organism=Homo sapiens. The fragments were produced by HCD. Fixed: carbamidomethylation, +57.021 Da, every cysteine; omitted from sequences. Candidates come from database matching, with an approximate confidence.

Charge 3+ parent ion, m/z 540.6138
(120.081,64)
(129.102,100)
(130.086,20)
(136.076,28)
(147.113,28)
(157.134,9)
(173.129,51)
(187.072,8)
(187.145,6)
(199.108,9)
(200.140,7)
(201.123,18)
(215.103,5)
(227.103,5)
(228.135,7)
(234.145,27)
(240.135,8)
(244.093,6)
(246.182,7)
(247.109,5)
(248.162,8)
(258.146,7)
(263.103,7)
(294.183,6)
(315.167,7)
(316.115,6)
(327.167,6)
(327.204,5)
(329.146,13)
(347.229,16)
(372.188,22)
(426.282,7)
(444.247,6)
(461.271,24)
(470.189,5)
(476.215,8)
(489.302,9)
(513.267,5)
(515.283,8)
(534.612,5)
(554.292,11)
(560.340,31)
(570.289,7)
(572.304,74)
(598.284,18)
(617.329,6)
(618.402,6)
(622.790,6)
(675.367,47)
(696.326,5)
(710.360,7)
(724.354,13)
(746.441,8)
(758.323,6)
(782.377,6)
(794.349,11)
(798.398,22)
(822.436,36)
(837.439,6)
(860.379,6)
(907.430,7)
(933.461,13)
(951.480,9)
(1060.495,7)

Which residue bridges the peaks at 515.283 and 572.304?
The spacing of 57.021 matches glycine (G), whose residue mass is 57.021.

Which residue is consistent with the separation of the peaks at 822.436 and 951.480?
The gap amounts to 129.044; the matching residue is glutamate (E) at residue mass 129.043.

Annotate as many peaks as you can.
147.11 y1 | 234.15 y2 | 347.23 y3 | 461.27 y4 | 560.34 y5 | 675.37 y6 | 822.44 y7 | 951.48 y8 | 710.36 y13 2+ | 201.12 b2 | 515.28 b5 | 258.15 b5 2+ | 572.30 b6 | 798.40 b8 | 1060.50 b10 | 129.10 y1-H2O | 130.09 y1-NH3 | 444.25 y4-NH3 | 933.46 y8-H2O | 554.29 b6-H2O | 173.13 a2 | 534.61 prec-H2O 3+ | 187.07 int(GE) | 199.11 int(PE-CO) | 200.14 int(NL-CO) | 215.10 int(DV) | 227.10 int(PE) | 228.14 int(NL) | 244.09 int(GEG) | 263.10 int(FD) | 315.17 int(KGE) | 327.20 int(VNL) | 329.15 int(DVN) | 372.19 int(KGEG) | 476.22 int(FDVN) | 120.08 imm. F

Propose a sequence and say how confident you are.
SLKGEGPEFDVNLSK 99%